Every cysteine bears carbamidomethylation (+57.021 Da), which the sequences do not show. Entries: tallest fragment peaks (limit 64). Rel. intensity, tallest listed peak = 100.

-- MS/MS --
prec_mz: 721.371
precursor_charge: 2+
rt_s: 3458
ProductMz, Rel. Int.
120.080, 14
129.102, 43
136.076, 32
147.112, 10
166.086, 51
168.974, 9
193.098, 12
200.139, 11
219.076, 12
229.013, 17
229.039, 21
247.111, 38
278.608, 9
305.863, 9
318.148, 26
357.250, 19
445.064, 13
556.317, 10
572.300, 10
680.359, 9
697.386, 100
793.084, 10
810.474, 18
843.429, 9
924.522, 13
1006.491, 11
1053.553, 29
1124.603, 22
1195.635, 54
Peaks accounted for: y1-H2O+ 129.102, y1+ 147.112, b2+ 247.111, b3+ 318.148, y3+ 357.250, y6-NH3+ 680.359, y6+ 697.386, y7+ 810.474, y8+ 924.522, y9+ 1053.553, y10+ 1124.603, y11+ 1195.635
Assignment: VM(ox)AAENIPENPLK, probability 0.99
Modifications: oxidation on M2
Order not fixed by the main ion series: V1-M2, P8-N10, P11-L12

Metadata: Material from Homo sapiens was analysed. Protein digestion was performed with trypsin. Peptides were fragmented with HCD and the spectra were recorded on Orbitrap Eclipse.